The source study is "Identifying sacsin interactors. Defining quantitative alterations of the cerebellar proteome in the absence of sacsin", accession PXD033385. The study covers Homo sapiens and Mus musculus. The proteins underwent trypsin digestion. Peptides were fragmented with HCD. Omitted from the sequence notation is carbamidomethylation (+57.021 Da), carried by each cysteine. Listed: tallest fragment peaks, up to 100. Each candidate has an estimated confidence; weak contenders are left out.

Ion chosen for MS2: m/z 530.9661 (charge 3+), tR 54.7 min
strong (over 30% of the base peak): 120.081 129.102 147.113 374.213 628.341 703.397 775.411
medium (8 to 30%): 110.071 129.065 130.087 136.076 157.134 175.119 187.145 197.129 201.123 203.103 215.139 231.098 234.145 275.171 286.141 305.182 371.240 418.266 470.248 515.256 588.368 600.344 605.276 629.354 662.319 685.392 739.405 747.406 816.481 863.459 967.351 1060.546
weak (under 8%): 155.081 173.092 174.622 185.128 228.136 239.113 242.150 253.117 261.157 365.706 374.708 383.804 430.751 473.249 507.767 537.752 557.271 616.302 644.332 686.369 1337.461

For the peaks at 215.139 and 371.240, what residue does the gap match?
The residue mass of arginine (R) is 156.101, which matches the gap of 156.101.

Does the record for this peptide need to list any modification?
No, nothing to report.

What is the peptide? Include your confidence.
ITRQEFIDGILASK, probability 99%

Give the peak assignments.
120.08 is F immonium; 129.10 is y1-H2O; 130.09 is y1-NH3; 147.11 is y1; 157.13 is internal LA-CO; 185.13 is internal LA; 187.15 is a2; 197.13 is b2-H2O; 201.12 is y4-NH3 2+; 215.14 is b2; 234.15 is y2; 286.14 is internal IDG; 305.18 is y3; 371.24 is b3; 418.27 is y4; 515.26 is internal TRQE; 588.37 is y6; 600.34 is a5; 628.34 is b5; 685.39 is y7-H2O; 686.37 is y7-NH3; 703.40 is y7; 739.41 is y13 2+; 775.41 is b6; 816.48 is y8; 1060.55 is b9